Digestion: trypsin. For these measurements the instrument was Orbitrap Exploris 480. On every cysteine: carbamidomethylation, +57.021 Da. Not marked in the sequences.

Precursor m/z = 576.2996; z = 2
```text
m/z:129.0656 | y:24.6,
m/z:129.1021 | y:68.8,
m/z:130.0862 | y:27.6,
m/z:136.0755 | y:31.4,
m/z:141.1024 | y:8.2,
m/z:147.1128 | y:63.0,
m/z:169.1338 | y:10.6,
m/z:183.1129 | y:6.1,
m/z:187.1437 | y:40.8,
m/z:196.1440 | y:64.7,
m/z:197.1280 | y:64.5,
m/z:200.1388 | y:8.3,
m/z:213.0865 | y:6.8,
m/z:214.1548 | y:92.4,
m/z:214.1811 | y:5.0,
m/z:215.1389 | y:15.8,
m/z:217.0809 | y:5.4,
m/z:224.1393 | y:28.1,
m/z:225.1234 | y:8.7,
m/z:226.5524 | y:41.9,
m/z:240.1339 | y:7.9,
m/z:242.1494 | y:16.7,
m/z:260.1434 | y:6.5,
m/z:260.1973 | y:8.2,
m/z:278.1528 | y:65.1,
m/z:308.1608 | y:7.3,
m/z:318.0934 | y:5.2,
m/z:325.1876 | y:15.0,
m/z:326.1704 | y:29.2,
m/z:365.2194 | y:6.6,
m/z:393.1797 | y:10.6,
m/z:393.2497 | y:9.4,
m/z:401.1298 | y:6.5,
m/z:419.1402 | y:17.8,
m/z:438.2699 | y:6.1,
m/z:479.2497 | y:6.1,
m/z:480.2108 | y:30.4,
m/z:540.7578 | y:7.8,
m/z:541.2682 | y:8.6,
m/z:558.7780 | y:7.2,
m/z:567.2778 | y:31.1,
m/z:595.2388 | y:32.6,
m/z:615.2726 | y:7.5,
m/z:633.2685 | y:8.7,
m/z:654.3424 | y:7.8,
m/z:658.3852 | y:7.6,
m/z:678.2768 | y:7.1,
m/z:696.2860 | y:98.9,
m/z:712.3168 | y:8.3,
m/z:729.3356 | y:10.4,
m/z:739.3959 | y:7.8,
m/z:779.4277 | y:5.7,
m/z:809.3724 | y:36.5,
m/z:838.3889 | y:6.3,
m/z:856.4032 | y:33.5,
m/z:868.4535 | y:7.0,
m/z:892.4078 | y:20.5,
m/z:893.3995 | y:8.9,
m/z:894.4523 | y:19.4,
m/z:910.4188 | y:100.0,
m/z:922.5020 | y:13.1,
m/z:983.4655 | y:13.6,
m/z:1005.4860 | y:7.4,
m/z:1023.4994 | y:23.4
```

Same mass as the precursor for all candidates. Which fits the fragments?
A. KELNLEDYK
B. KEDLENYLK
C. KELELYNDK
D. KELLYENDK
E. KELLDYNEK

Candidate B.

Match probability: 99%
Identified fragments:
m/z 129.1021: y1-H2O
m/z 147.1128: y1
m/z 136.0755: immonium Y
m/z 130.0862: y1-NH3
m/z 1023.4994: y8
m/z 892.4078: b7
m/z 894.4523: y7
m/z 729.3356: b6
m/z 712.3168: b6-NH3
m/z 260.1973: y2
m/z 240.1339: b2-H2O
m/z 1005.4860: b8
m/z 779.4277: y6
Likely also present: QITLTDSDMK (2+, m/z 576.28): b2 242.1494, y2 278.1528, y3 393.1797, y4 480.2108, y5 595.2388, y6 696.2860, y7 809.3724, y8 910.4188